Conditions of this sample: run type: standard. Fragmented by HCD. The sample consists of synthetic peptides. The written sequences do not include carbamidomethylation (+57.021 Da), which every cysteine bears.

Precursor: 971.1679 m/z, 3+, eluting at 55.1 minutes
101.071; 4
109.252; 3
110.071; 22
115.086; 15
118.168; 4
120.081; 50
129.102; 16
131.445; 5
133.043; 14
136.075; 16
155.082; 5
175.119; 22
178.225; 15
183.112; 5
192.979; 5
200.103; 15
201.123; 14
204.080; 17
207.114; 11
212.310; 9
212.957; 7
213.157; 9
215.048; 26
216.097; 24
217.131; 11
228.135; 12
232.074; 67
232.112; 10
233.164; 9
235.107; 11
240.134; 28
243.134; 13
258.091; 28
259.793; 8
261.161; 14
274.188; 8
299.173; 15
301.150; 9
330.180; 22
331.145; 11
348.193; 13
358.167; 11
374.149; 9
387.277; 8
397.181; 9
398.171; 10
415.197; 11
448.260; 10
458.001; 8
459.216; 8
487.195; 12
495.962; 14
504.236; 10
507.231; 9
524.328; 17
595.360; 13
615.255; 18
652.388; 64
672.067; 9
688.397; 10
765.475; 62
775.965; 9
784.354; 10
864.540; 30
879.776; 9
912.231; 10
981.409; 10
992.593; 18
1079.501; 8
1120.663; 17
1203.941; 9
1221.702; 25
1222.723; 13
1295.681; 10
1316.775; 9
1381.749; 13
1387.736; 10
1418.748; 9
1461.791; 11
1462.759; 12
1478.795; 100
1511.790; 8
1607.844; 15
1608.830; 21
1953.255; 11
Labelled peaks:
y1 +R 175.119
y2 +V 274.188
y3 +I 387.277
y4 +H 524.328
y5 +A 595.360
y6 +G 652.388
y7 +L 765.475
y8 +V 864.540
y9 +Q 992.593
y10 +Q 1120.663
y11 +T 1221.702
y12 +C 1381.749
y13 +P 1478.795
y14 +E 1607.844
b2 +AC 232.074
b3 +V 331.145
y13-NH3 1461.791
a2 204.080
int. LS-H2O 183.112
int. AQ 200.103
int. LS 201.123
int. SF-CO 207.114
int. NT 216.097
int. QV 228.135
int. FL-CO 233.164
int. SF 235.107
int. LE 243.134
int. PC 258.091
int. FL 261.161
int. AQV 299.173
int. TAQ 301.150
int. LSF-H2O 330.180
int. LSF 348.193
int. CVN 374.149
int. NTAQ 415.197
int. PCTQ 487.195
int. PCTQQ 615.255
imm Q 101.071
imm H 110.071
imm F 120.081
imm C(cam) 133.043
Peptide call: ACVNTAQVLSFLEPCTQQVLGAHIVR - very strong, 99%
Modified residues: only the fixed ones
Molecular formula: C126H207N37O38S2
Precursor mass error: -0.9 ppm
Explained intensity: 65%
Bond coverage: 16 of 25
Order taken from the database: A1-C2, N4-L12